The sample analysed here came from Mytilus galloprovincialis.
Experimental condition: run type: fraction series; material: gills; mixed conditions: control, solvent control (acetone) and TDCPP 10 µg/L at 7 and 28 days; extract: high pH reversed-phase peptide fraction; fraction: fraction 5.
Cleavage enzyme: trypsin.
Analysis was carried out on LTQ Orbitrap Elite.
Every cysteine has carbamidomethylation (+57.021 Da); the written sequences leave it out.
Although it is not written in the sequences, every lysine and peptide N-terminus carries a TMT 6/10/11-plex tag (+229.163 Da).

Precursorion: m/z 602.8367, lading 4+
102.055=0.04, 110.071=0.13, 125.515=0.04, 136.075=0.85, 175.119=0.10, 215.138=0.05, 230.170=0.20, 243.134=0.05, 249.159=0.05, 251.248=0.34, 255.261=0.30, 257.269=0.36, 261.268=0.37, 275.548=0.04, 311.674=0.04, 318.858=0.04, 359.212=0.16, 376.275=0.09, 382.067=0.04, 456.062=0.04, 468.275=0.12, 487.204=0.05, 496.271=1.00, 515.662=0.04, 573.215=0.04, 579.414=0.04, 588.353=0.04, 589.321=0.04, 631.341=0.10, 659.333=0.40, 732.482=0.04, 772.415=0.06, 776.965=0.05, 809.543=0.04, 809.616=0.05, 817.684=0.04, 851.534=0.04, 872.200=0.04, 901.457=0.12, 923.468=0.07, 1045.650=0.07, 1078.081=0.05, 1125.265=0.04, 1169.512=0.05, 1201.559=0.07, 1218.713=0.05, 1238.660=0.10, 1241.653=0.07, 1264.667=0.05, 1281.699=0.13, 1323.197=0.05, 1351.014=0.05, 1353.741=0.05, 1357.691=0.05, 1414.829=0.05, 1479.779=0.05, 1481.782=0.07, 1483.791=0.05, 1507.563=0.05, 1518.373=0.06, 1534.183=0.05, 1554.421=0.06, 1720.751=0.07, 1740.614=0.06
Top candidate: EHYIELLGYDKTELAR
Confidence in the match: almost certain, 99%
Mods: only the fixed ones | Formula: C104[13C]8H176N24[15N]2O32 | Calculated monoisotopic mass: 2407.3153 Da | Precursor error: +1.0 ppm | Share of listed intensity explained: 50% | Bonds covered: 7 of 15 | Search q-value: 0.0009 | Precursor neutral mass: 2407.318 Da | Order not shown by the fragments: G8-A15
Labelled peaks: [(102.06, "imm(E)"), (110.07, "imm(H)"), (136.08, "imm(Y)"), (175.12, "y1"), (215.14, "internal-IE-28"), (230.17, "whole tag"), (243.13, "internal-IE"), (359.21, "b1"), (468.28, "a2"), (496.27, "b2"), (588.35, "internal-KTE"), (631.34, "a3"), (659.33, "b3"), (772.42, "b4"), (901.46, "b5"), (1264.67, "y9-17"), (1281.70, "y9")]